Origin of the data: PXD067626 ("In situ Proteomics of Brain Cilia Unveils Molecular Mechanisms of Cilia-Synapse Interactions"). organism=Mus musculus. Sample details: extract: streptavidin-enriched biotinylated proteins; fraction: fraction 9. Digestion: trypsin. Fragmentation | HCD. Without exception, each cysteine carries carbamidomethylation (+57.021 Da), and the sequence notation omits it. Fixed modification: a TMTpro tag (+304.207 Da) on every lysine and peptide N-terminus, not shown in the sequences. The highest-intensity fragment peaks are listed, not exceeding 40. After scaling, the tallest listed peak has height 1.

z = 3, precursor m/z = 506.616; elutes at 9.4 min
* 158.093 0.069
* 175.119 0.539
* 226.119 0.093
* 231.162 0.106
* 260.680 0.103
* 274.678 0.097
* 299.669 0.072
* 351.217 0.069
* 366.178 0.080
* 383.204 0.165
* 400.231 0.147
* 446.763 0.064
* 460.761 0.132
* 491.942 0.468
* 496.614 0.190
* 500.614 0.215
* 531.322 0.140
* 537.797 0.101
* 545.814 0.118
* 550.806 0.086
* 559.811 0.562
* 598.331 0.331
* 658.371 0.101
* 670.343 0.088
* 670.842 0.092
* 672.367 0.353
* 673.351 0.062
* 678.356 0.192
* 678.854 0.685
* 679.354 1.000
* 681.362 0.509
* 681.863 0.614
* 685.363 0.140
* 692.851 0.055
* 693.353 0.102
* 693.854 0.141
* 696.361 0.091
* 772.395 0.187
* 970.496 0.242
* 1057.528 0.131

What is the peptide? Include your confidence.
RSPTSSPTPQR
Probability correct: 0.99
Close rivals: n/a

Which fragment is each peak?
y1-NH3 = 158.093, y1 = 175.119, internal PQ = 226.119, b1²⁺ = 231.162, b2²⁺ = 274.678, y5²⁺ = 299.669, y3-NH3 = 383.204, y3 = 400.231, b6²⁺ = 460.761, precursor-H2O³⁺ = 500.614, b2-NH3 = 531.322, b8-H2O²⁺ = 550.806, b8²⁺ = 559.811, y5 = 598.331, b10²⁺ = 672.367, y6 = 685.363, y7 = 772.395, y9 = 970.496, y10 = 1057.528

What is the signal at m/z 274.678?
The peak at m/z 274.678 is assigned to b2²⁺, which represents the first 2 residues (RS), charge 2+.